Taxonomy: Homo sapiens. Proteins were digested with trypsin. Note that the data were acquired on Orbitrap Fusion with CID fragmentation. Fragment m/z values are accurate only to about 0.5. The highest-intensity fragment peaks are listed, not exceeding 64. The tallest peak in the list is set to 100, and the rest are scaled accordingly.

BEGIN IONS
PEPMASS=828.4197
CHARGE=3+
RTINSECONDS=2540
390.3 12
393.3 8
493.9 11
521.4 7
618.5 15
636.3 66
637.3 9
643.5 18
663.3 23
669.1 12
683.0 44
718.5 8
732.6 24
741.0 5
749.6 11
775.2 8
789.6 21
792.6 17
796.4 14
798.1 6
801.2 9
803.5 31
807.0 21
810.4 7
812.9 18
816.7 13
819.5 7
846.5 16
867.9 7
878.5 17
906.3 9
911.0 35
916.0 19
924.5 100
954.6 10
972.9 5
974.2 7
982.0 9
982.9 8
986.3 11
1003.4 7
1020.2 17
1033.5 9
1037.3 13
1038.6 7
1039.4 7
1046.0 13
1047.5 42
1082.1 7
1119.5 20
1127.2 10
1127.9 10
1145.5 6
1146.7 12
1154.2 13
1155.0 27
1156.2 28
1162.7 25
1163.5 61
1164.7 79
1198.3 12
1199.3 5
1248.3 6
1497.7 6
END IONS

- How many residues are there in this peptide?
  The peptide has 17 residues.

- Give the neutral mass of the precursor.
  2482.237 Da [(m/z − 1.00728) × 3].

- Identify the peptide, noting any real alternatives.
    [+229.1629]-YQDIEK[+229.1629]EVNNESGESQR, probability 99%

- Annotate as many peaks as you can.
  {"y_3 +SQR": 390.3, "y_6 +SGE": 663.3, "y_8 +NE": 906.3, "y_10 +VN": 1119.5, "y_12++ +K[+229.1629]E": 803.5, "y_13++ +E": 867.9, "y_14++ +I": 924.5, "y_15++ +D": 982.0, "y_16++ +Q": 1046.0, "b_1 +[+229.1629]-Y": 393.3, "b_2 +Q": 521.4, "b_3 +D": 636.3, "b_5 +IE": 878.5, "b_6++ +K[+229.1629]": 618.5, "b_7++ +E": 683.0, "b_8++ +V": 732.6, "b_9++ +N": 789.6, "b_10++ +N": 846.5, "b_11++ +E": 911.0, "b_12++ +S": 954.6, "b_14++ +GE": 1047.5, "b_16++ +SQ": 1155.0, "y_7-NH3": 775.2, "y_9-NH3": 1003.4, "y_15-H2O++": 972.9, "b_13-H2O++": 974.2, "b_14-H2O++": 1038.6, "b_15-H2O++": 1082.1, "b_3 iso1": 637.3}

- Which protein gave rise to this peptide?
  Cell death regulator Aven (AVEN, Q9NQS1), residues 121 to 137.

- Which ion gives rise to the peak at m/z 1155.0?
  That peak, m/z 1155.0, is b_16++: the first 16 residues (YQDIEKEVNNESGESQ), charge 2+.